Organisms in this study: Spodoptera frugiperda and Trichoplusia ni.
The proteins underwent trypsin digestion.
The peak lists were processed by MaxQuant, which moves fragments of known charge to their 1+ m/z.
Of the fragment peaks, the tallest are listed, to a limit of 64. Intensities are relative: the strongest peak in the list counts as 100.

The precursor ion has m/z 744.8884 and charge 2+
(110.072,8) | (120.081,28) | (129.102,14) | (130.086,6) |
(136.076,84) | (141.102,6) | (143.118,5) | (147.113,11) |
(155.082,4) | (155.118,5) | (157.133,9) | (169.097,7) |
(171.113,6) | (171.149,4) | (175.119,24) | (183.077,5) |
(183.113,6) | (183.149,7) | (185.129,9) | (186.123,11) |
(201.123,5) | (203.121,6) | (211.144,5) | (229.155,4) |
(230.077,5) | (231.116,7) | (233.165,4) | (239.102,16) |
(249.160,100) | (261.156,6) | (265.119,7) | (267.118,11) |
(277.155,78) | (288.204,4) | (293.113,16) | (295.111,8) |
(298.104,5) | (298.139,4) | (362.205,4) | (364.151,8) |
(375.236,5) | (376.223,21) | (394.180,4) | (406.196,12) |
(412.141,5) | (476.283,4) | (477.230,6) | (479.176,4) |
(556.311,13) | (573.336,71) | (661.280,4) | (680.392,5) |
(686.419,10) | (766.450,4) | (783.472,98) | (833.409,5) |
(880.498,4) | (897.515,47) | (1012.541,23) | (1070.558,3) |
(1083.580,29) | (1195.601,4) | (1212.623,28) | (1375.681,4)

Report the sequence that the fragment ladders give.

Precursor neutral mass is 1487.762 Da (m/z 744.8884, charge state 2+).

The y ladder begins at 19.018 (water plus a proton) and is read from the C-terminus:
y1 175.119: +156.101 = R
y2 288.204: +113.085 = L/I
y3 375.236: +87.032 = S
y4 476.283: +101.047 = T
y5 573.336: +97.053 = P
y6 686.419: +113.083 = L/I
y7 783.472: +97.053 = P
y8 897.515: +114.043 = N
y9 1012.541: +115.026 = D
y10 1083.580: +71.039 = A
y11 1212.623: +129.043 = E
y12 1375.681: +163.058 = Y
The last y ion falls 113.09 short of MH+, which corresponds to L/I

The b-ion series, read from the N-terminus, with a start of 1.007 (one proton):
b2 277.155: +276.148 = perhaps L/I + Y (order unknown)
b3 406.196: +129.041 = E
b4 477.230: +71.034 = A

Sequence matched: LYEADNPLPTSLR (theoretical mass 1487.762 Da). These steps cannot tell L from I.

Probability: 0.99
Annotation:
m/z 175.119: y1
m/z 288.204: y2
m/z 375.236: y3
m/z 476.283: y4
m/z 573.336: y5
m/z 686.419: y6
m/z 783.472: y7
m/z 897.515: y8
m/z 1012.541: y9
m/z 1083.580: y10
m/z 1212.623: y11
m/z 1375.681: y12
m/z 277.155: b2
m/z 406.196: b3
m/z 477.230: b4
m/z 556.311: y5-NH3
m/z 766.450: y7-NH3
m/z 1195.601: y11-NH3
m/z 249.160: a2
m/z 183.113: int. SL-H2O
m/z 183.149: int. PL-CO
m/z 201.123: int. SL
m/z 211.144: int. PL
m/z 230.077: int. DN
m/z 265.119: int. YE-CO
m/z 293.113: int. YE
m/z 364.151: int. YEA
m/z 479.176: int. YEAD
m/z 136.076: immonium Y